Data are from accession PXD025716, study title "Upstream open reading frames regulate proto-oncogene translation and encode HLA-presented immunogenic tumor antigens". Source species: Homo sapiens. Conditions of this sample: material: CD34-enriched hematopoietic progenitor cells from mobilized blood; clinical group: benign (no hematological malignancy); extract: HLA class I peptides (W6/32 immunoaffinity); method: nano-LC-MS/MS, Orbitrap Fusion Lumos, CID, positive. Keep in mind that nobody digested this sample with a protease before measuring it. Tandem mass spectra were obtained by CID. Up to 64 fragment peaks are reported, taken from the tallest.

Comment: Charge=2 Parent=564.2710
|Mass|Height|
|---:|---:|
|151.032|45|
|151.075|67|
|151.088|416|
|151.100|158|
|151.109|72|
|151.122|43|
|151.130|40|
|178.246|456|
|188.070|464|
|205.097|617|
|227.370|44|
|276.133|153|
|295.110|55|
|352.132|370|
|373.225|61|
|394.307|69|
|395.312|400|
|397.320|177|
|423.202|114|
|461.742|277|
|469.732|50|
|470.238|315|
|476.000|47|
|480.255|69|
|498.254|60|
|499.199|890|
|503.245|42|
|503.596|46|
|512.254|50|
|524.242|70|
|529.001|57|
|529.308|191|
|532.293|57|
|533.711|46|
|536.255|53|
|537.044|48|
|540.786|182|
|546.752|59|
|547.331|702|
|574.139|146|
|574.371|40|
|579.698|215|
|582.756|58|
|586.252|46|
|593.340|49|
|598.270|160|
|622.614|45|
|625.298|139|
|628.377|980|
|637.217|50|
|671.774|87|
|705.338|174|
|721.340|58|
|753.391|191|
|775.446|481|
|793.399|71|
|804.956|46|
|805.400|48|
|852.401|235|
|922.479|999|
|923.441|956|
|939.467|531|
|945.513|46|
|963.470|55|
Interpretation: GMWKTTFAW
ID confidence: very high
Runners-up: none found
Mass error: +0.4 ppm; Explained intensity: 27%; Bond coverage: 6 of 8; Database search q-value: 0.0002; Residues whose order the peaks leave open: G1-M2
Assigned peaks: 923.441 [b8], 205.097 [y1], 939.467 [y7], 470.238 [y7++], 852.401 [b7], 753.391 [y6], 705.338 [b6], 276.133 [y2], 625.298 [y5], 423.202 [y3], 503.245 [b4]
Likely also present: RSLTAVFM[+15.9949]W (2+), giving 352.132 [y2], 499.199 [y3], 529.308 [b5], 598.270 [y4], 628.377 [b6], 775.446 [b7], 922.479 [b8]